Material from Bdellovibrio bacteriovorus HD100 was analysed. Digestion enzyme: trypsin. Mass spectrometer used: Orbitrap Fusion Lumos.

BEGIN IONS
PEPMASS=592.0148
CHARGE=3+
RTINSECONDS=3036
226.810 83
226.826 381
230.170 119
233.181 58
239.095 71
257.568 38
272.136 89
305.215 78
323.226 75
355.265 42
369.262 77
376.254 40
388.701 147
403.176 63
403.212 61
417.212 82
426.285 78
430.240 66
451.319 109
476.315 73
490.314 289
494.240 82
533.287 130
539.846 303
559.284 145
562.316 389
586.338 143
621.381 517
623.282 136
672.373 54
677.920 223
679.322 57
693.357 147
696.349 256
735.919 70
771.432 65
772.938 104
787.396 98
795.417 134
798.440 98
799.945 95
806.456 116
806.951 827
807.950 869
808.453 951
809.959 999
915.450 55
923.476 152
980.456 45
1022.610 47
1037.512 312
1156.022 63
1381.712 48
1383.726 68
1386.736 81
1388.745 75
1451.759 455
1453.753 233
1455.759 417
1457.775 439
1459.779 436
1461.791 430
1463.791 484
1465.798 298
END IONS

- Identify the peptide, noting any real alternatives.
  [+304.2071]-K[+304.2071]NQVYLMNR - 0.99

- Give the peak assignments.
  272.136,y(2)-NH3
305.215,cleaved tag
369.262,b(1)++
403.176,y(3)-NH3
426.285,b(2)++
490.314,b(3)++
533.287,y(4)
539.846,b(4)++
586.338,precursor-NH3+++
621.381,b(5)++
677.920,b(6)++
679.322,y(5)-NH3
696.349,y(5)
795.417,y(6)
923.476,y(7)
1037.512,y(8)

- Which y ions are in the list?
  y4, y5, y6, y7 and y8.

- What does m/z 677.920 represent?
  m/z 677.920: b(6)++, the first 6 residues (KNQVYL), charge 2+.

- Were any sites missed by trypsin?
  missed=1; after K1.